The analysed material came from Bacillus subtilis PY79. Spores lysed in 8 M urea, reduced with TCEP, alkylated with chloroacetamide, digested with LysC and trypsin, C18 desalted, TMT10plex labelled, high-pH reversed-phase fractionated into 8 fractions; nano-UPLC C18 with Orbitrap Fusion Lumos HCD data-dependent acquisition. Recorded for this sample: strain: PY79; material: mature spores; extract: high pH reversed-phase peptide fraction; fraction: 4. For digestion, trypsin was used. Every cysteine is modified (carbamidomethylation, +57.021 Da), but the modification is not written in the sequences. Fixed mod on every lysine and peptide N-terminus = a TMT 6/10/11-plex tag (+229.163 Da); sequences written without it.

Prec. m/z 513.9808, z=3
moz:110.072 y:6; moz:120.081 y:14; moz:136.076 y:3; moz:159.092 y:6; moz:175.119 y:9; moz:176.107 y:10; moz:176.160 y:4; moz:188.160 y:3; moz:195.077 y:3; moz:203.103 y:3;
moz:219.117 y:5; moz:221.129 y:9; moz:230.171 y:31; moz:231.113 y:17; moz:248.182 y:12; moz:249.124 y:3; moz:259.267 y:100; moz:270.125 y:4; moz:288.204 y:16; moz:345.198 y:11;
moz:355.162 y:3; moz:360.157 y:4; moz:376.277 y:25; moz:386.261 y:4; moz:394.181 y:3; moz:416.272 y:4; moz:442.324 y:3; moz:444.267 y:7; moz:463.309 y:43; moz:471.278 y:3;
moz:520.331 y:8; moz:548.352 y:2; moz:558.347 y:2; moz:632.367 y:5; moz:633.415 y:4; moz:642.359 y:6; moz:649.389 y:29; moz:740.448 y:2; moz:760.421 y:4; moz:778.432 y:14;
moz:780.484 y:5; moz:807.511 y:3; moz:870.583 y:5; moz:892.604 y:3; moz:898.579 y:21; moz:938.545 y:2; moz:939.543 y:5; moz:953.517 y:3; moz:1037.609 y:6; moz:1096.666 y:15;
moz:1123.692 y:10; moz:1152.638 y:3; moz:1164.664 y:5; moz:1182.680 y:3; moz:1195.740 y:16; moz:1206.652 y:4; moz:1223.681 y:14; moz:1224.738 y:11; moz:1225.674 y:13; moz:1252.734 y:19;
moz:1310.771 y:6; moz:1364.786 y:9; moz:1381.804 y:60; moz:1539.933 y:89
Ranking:
1. DVPKPQEIR - 98%
Precursor error: +1.3 ppm
Intensity explained: 35%
Backbone bonds with an ion: 6 of 8
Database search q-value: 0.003
Protein: ATP-dependent Clp protease ATP-binding subunit ClpX (clpX, P50866)
Residues: 60-68
Measured neutral mass: 1538.921 Da
Stretches of unproven order: P3-K4, P5-Q6
Interpreted peaks:
mz,ion
175.12,y1
230.17,whole tag
288.20,y2
345.20,b1
416.27,a2
444.27,b2
642.36,y5
870.58,a4
898.58,b4
1096.67,y7
1123.69,b6
1195.74,y8
1224.74,a7
1252.73,b7
1539.93,precursor